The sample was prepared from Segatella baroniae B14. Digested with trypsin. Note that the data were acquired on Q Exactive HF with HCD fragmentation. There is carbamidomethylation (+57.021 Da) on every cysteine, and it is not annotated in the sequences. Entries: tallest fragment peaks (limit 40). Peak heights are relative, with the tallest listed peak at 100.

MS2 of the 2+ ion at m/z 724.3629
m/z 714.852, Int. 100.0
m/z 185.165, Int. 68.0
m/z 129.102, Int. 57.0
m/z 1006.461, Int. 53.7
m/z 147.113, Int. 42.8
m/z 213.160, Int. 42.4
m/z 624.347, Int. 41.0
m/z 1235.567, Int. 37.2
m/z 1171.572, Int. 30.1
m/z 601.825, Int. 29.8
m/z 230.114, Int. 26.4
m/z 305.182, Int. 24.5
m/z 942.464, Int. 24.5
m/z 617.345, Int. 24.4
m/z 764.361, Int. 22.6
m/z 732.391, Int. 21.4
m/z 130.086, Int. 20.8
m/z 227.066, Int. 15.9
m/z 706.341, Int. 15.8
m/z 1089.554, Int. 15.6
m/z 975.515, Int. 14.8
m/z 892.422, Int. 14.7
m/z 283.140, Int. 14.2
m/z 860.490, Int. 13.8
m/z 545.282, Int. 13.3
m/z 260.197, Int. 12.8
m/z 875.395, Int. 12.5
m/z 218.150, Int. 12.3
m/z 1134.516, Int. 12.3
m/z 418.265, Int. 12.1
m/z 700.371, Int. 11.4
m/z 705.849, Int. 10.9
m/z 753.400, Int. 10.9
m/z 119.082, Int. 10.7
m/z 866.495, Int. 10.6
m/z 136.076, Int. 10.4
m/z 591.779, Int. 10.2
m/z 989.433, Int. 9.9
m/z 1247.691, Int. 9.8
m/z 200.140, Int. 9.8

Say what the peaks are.
y1 +K = 147.113, y2 +L = 260.197, y6 = 764.361, y7 +Q = 892.422, y8 +N = 1006.461, y9 +Q = 1134.516, y10 +T = 1235.567, b2 +IV = 213.160, y1-H2O = 129.102, y1-NH3 = 130.086, y7-NH3 = 875.395, y8-CH4SO = 942.464, y8-NH3 = 989.433, y10-CH4SO = 1171.572, a2 = 185.165

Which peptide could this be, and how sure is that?
IVTQNQM[Oxidation]NDQLK (prob. 99%)

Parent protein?
Putative tetratricopeptide repeat domain protein (PBR_1916, D8DZ11), residues 71 to 82.

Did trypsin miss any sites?
No missed sites.